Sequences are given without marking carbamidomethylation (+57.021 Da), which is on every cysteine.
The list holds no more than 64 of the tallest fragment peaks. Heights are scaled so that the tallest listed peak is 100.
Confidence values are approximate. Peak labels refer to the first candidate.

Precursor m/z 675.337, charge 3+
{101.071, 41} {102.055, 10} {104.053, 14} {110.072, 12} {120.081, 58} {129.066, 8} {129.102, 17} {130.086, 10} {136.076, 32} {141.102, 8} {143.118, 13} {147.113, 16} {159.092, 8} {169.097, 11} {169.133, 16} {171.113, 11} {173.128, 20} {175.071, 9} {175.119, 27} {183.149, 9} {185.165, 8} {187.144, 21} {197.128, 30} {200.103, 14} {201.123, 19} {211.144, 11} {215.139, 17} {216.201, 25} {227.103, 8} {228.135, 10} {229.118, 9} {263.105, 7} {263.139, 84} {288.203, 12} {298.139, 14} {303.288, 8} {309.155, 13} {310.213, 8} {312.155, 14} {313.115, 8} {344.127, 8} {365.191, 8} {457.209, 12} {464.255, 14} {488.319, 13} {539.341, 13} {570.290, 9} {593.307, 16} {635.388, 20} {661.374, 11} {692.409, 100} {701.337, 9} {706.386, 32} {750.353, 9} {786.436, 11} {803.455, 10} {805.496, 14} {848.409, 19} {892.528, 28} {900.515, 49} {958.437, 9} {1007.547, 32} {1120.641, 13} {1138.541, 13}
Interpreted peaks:
  175.12 y_1
  288.20 y_2
  488.32 y_4
  635.39 y_5
  692.41 y_6
  805.50 y_7
  892.53 y_8
  1007.55 y_9
  1120.64 y_10
  313.12 b_3-H2O
  175.07 a_2
  101.07 immonium Q
  102.06 immonium E
  120.08 immonium F
Peptide matches:
1) DSQSEGTAQLDSIGFSIIR (confident, 99%)
Modified residues: none
Molecular formula: C85H138N24O33
Backbone bonds with an ion: 9 of 18
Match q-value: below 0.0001
Order not shown by the fragments: D1-Q9, S16-I17

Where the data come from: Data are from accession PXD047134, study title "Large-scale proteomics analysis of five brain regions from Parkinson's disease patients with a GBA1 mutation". The analysed material came from Homo sapiens. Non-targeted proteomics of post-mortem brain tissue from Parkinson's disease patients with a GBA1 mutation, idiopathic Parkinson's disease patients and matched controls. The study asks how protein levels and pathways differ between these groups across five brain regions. Conditions of this sample: material: brain tissue; clinical group: idiopathic Parkinson's disease. The enzyme used for digestion was trypsin. Tandem mass spectra were obtained on Q Exactive HF by means of HCD fragmentation.